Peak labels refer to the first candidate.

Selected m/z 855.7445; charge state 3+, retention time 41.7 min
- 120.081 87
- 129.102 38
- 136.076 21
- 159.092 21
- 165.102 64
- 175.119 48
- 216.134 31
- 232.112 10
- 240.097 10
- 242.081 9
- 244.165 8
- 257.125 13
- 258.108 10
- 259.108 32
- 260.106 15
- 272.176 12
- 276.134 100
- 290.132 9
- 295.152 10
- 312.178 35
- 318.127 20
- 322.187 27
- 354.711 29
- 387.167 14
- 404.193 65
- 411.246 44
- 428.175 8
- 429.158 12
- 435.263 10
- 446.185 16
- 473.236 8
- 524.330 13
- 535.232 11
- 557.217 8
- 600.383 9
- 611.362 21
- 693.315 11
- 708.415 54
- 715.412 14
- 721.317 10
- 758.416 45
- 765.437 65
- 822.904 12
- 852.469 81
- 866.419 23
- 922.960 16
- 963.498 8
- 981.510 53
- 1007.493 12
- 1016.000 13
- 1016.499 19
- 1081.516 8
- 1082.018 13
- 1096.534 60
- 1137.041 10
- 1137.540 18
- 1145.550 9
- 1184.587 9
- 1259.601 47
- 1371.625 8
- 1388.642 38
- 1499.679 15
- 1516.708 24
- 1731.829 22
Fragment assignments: y1 +R (175.119); y2 +H (312.178); y3 +V (411.246); y4 +I (524.330); y5 +S (611.362); y6 +P (708.415); y6^2 (354.711); y7 +G (765.437); y8 +S (852.469); y9 +E (981.510); y10 +D (1096.534); y11 +Y (1259.601); y12 +E (1388.642); y13 +Q (1516.708); y14^2 +K (822.904); y15 +S (1731.829); y15^2 (866.419); y16^2 +I (922.960); y17^2 +W (1016.000); y18^2 +M (1081.516); y19^2 +Q (1145.550); b2 +FQ (276.134); b3 +Q (404.193); b4 +M (535.232); b5 +W (721.317); y2-NH3 (295.152); y9-H2O (963.498); y12-NH3 (1371.625); y13-NH3 (1499.679); y17-NH3^2 (1007.493); y19-NH3^2 (1137.041); b2-NH3 (259.108); b3-NH3 (387.167); a5 (693.315); int. SK (216.134); int. QM-CO (232.112); int. QE-H2O (240.097); int. QQ (257.125); int. QE (258.108); int. QM (260.106); int. MW-CO (290.132); int. MW (318.127); int. QMW (446.185); int. SKQE (473.236); immonium F (120.081); immonium Y (136.076); immonium W (159.092); y17^2+i (1016.499); y18^2+i (1082.018); y19-NH3^2+i (1137.540)
Rank 1: FQQMWISKQEYDESGPSIVHR - high, 99%
Modifications: none; Formula: C114H169N31O35S; Precursor neutral mass: 2564.212 Da

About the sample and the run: The material is from Homo sapiens. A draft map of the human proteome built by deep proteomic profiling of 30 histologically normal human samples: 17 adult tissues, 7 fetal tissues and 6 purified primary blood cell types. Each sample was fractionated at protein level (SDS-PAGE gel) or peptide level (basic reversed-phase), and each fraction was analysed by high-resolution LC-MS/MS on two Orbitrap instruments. Conditions of this sample: clinical group: histologically normal; time: adult; material: natural killer cells; extract: basic reversed-phase peptide fractionation; method: basic reversed-phase fractionation, LTQ Orbitrap Elite; fraction: 17. Fragmentation technique: HCD.